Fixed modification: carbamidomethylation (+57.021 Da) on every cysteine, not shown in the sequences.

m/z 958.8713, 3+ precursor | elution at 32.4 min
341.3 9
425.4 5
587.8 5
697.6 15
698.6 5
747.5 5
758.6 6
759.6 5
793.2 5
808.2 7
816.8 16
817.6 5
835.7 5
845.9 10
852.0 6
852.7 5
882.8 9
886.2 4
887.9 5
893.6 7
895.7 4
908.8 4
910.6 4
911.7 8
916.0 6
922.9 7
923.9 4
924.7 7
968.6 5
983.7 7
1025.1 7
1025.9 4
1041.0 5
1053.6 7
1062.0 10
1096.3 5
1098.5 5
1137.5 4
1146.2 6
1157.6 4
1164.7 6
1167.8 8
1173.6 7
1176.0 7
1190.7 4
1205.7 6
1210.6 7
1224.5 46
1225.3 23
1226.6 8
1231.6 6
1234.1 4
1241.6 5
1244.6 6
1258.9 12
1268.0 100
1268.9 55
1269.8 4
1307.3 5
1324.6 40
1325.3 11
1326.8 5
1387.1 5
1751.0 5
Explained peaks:
mz,ion
758.6,y7
1258.9,y12
1062.0,y19^2
1224.5,y23^2
816.8,y23^3
587.8,b10^2
Proposed peptides:
  (+27.99)-EIRPGGNYKMTLVENTATLTVLKVAK (very low)

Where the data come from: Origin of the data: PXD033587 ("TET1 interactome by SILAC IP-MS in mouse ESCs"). The biological material was derived from Mus musculus. Experimental condition: material: embryonic stem cells; silac mix: empty vector IP (light) vs Tet1 FLAG IP (heavy). The enzyme used for digestion was trypsin. The instrument was LTQ Orbitrap Velos, and the fragmentation method was CID. Fragments were measured at unit resolution, so match them within 0.5 m/z.